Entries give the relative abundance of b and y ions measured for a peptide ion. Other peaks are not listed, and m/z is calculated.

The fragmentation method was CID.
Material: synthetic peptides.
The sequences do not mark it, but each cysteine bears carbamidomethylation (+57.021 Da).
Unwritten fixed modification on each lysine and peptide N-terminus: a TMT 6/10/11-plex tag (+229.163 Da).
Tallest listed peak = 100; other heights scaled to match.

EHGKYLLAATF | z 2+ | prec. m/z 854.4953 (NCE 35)
[
359.21[5] b(1)
496.27[5] b(2)
522.29[1] y(5)
537.31[17] b(5)²⁺
553.29[6] b(3)
578.35[3] y(8)²⁺
593.85[48] b(6)²⁺
606.86[2] y(9)²⁺
635.38[2] y(6)
650.39[84] b(7)²⁺
675.39[13] y(10)²⁺
685.91[100] b(8)²⁺
721.43[89] b(9)²⁺
771.96[26] b(10)²⁺
798.44[4] y(7)
910.55[2] b(4)
1073.61[3] b(5)
1186.70[5] b(6)
1212.72[4] y(9)
1299.78[2] b(7)
1349.78[5] y(10)
1370.82[1] b(8)
]

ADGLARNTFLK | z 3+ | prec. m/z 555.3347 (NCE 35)
[
301.21[4] b(1)
318.72[2] y(3)²⁺
376.28[21] y(1)
407.24[19] b(6)²⁺
416.23[43] b(2)
464.26[7] b(7)²⁺
473.26[5] b(3)
489.36[21] y(2)
504.31[2] y(6)²⁺
514.79[3] b(8)²⁺
539.83[1] y(7)²⁺
586.34[10] b(4)
588.32[3] b(9)²⁺
624.88[100] y(9)²⁺
636.43[13] y(3)
644.86[10] b(10)²⁺
657.38[11] b(5)
682.40[9] y(10)²⁺
737.48[9] y(4)
851.52[7] y(5)
]

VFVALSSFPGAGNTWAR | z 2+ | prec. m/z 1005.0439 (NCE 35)
[
329.24[13] b(1)
432.24[3] y(3)
476.31[32] b(2)
533.28[2] y(4)
575.38[37] b(3)
646.41[51] b(4)
647.33[4] y(5)
704.35[8] y(6)
759.50[38] b(5)
775.38[3] y(7)
832.41[6] y(8)
846.53[27] b(6)
929.46[100] y(9)
933.56[10] b(7)
1076.53[31] y(10)
1080.63[7] b(8)
1163.56[37] y(11)
1177.68[1] b(9)
1234.70[2] b(10)
1250.59[73] y(12)
1305.74[4] b(11)
1363.68[38] y(13)
1434.71[51] y(14)
1476.80[2] b(13)
1533.78[19] y(15)
1577.85[1] b(14)
1680.85[32] y(16)
1834.97[2] b(16)
]